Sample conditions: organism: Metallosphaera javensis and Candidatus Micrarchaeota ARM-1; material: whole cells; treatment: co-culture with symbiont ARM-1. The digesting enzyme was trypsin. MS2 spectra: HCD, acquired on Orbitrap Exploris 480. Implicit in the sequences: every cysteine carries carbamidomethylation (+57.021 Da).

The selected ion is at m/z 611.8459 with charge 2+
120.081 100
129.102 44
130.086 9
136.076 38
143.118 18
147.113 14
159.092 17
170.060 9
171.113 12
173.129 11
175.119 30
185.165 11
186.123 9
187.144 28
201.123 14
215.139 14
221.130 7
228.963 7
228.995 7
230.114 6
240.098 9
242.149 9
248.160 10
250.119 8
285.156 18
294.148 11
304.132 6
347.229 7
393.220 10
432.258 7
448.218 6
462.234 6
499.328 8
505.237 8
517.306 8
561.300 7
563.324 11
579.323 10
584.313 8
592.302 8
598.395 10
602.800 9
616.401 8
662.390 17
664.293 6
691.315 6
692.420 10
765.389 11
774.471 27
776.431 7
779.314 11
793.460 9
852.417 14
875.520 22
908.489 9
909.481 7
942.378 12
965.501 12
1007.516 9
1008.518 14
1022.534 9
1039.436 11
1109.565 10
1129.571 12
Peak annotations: 147.113 -> y1 +K, 294.148 -> y2 +M[Oxidation], 393.220 -> y3 +V, 563.324 -> y5 +GI, 662.390 -> y6 +V, 171.113 -> b2 +VA, 285.156 -> b3 +N, 448.218 -> b4 +Y, 561.300 -> b5 +L, 129.102 -> y1-H2O, 130.086 -> y1-NH3, 598.395 -> y6-CH4SO, 143.118 -> a2, 462.234 -> internal ANYL, 136.076 -> immonium Y
Peptide: VANYLVGIVM[Oxidation]K
Match confidence: almost certain, 99%
Modified residues: oxidation on M10; Molecular formula: C56H95N13O15S; Theoretical neutral mass: 1221.6791 Da; Error: -1.5 ppm; Share of listed intensity explained: 27%; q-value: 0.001; Neutral mass: 1221.677 Da